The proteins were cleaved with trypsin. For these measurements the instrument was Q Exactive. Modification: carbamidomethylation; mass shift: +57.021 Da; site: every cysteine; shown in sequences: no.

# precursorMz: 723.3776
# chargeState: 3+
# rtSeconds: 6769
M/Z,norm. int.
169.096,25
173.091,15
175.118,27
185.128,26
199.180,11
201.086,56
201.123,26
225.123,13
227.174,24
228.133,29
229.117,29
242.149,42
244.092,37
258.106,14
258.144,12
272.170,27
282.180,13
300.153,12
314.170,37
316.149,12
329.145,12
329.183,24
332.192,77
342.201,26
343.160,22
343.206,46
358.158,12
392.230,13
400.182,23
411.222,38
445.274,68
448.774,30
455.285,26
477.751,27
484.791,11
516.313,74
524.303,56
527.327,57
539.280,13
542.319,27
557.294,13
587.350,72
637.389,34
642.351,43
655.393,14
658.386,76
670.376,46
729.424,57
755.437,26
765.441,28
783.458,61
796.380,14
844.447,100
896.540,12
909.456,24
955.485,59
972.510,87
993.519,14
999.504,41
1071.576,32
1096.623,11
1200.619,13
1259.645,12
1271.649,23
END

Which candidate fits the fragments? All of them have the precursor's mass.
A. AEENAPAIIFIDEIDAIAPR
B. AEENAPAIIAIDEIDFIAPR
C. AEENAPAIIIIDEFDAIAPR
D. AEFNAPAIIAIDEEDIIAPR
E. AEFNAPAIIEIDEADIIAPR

(A)
Match counts for b and y ions: 11 for A, 7 for B, 9 for C, 4 for D and 6 for E.

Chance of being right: 0.99
Interpreted peaks:
* 527.327 = y5
* 201.086 = b2
* 343.206 = y3
* 642.351 = y6
* 999.504 = y9
* 272.170 = y2
* 175.118 = y1
* 755.437 = y7
* 909.456 = b9
* 173.091 = a2
* 796.380 = b8
* 1259.645 = y11